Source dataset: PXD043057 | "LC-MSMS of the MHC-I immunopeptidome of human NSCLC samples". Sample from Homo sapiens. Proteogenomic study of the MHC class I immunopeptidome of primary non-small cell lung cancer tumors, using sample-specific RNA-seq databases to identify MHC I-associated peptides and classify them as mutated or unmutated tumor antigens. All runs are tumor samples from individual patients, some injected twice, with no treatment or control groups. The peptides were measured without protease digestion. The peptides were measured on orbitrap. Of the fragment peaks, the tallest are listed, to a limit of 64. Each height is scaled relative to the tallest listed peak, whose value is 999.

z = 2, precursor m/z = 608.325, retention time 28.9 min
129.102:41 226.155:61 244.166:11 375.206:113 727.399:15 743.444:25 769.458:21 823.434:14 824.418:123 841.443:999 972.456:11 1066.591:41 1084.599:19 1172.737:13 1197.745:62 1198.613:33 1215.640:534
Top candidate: RRHLYDPKM (90%)
Explained intensity: 88%; Protein's organism: Homo sapiens
Interpreted peaks: 375.21 y3, 841.44 b6, 1066.59 b8, 823.43 b6-H2O, 824.42 b6-NH3, 1215.64 p, 226.16 internal-PK